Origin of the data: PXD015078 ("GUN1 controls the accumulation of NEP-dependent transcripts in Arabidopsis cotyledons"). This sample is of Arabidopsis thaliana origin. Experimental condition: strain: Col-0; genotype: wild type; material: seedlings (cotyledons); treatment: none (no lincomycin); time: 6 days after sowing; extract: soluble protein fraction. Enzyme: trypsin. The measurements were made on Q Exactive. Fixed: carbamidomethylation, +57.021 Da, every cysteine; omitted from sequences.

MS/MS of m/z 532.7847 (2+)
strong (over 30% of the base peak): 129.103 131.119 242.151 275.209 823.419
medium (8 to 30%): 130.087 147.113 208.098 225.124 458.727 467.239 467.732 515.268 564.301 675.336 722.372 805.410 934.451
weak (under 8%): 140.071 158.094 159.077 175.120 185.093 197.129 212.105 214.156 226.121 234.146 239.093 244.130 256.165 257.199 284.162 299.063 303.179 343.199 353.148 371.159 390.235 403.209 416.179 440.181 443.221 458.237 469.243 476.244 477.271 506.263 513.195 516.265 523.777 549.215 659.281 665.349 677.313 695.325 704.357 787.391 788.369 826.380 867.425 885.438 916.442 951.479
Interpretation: LQTGTSSDKK (almost certain)
Modifications: none | Molecular formula: C43H77N13O18 | Calculated monoisotopic mass: 1063.5510 Da | Precursor mass error: +3.7 ppm | Share of listed intensity explained: 66% | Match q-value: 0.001 | Peptide ends: one end was not made by the enzyme
Matched peaks:
129.103,y1-H2O
130.087,y1-NH3
147.113,y1
159.077,TG internal
214.156,a2
225.124,b2-NH3
242.151,b2
244.130,DK internal
257.199,y2-H2O
275.209,y2
343.199,b3
390.235,y3
403.209,y8-H2O 2+
467.239,y9-H2O 2+
467.732,y9-NH3 2+
476.244,y9 2+
477.271,y4
523.777,precursor-H2O 2+
564.301,y5
665.349,y6
675.336,b7
704.357,y7-H2O
722.372,y7
805.410,y8-H2O
823.419,y8
934.451,y9-NH3
951.479,y9